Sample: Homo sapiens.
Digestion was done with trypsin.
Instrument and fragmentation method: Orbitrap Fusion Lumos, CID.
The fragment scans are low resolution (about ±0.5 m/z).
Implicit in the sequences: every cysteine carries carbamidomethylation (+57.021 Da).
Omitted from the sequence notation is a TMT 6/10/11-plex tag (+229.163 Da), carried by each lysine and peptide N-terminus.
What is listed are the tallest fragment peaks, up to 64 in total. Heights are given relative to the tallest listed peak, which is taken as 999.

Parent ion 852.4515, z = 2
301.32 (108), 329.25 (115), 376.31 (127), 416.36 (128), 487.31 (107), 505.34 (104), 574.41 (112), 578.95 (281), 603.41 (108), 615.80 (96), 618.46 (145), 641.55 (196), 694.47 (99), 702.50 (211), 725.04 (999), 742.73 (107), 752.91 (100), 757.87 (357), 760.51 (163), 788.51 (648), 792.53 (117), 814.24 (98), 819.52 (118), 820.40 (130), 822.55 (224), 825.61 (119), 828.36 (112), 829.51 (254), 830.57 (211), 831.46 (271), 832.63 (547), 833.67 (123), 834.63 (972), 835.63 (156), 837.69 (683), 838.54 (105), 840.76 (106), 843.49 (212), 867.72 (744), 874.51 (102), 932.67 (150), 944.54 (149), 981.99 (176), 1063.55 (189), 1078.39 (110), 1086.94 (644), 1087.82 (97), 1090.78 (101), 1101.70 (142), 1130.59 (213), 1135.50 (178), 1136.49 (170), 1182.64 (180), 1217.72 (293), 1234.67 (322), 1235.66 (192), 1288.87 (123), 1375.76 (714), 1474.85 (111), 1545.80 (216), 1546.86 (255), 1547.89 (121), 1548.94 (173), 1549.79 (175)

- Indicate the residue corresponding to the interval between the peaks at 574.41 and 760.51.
  A gap of 186.10 fits tryptophan (W), residue mass 186.08.

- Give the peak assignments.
  301.32 (a1); 329.25 (b1); 416.36 (b2); 487.31 (b3); 505.34 (y4-NH3); 574.41 (b4); 694.47 (y6); 760.51 (b5); 829.51 (b6-H2O); 843.49 (parent-H2O^2); 944.54 (y8); 1130.59 (y9); 1182.64 (b9); 1217.72 (y10); 1288.87 (y11); 1375.76 (y12)

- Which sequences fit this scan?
  VSASWSYTAFVTR (99%)

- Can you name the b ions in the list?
  b1, b2, b3, b4, b5 and b9.

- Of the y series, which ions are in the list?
  y6, y8, y9, y10, y11 and y12.

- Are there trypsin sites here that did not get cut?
  None were missed.

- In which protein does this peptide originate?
  RCC1 domain-containing protein 1 (RCCD1, A6NED2), residues 44 to 56.